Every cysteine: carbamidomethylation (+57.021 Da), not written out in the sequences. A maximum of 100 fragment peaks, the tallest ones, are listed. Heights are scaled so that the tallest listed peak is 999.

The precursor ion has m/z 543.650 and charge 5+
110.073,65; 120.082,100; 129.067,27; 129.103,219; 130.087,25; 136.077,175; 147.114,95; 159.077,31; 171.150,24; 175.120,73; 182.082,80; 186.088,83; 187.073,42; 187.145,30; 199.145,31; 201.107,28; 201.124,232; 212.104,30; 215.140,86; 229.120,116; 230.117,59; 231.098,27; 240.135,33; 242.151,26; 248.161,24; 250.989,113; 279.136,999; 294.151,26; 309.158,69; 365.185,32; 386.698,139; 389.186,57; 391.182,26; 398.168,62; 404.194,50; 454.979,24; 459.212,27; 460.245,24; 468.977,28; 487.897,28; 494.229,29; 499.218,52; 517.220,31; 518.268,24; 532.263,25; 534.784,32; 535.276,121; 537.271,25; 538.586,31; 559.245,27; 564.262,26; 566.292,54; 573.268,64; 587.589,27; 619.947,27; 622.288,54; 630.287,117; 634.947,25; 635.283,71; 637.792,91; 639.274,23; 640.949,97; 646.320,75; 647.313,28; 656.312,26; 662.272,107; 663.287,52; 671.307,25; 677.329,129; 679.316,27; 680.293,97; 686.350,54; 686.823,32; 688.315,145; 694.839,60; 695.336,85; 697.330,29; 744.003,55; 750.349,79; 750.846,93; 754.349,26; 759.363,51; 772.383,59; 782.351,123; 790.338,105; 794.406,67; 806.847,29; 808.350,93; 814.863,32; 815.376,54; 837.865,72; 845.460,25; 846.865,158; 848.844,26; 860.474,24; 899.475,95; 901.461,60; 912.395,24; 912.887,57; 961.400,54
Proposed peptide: VEEKPPNPMEGMTEEQKEHEAM[Oxidation]K (near certain, 99%)
Cleavages seen: 12 of 22
Protein: Chaperone Ric-8A (RIC8A, Q9NPQ8)
Species: Homo sapiens
Measured neutral mass: 2713.214 Da
Order not shown by the fragments: V1-E2, E3-N7, G11-M12, E15-H19
Interpreted peaks: 110.073 imm. H, 129.103 y1-H2O, 130.087 y1-NH3, 147.114 y1, 201.124 a2, 229.120 b2, 294.151 y2, 309.158 int(PPN), 365.185 y3, 389.186 b7-NH3²⁺, 459.212 y11³⁺, 494.229 y4, 564.262 y9-H2O²⁺, 566.292 b5-NH3, 573.268 y9²⁺, 637.792 y10²⁺, 640.949 y16³⁺, 656.312 y11-CH4SO²⁺, 679.316 y11-H2O²⁺, 688.315 y11²⁺, 750.349 y13-CH4SO²⁺, 750.846 y13-CH4SO²⁺ iso1, 782.351 y13²⁺, 794.406 b7, 837.865 y14-H2O²⁺, 846.865 y14²⁺, 912.395 y15²⁺

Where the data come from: The material is from Homo sapiens. Proteins were digested with trypsin. Peptides were fragmented with HCD.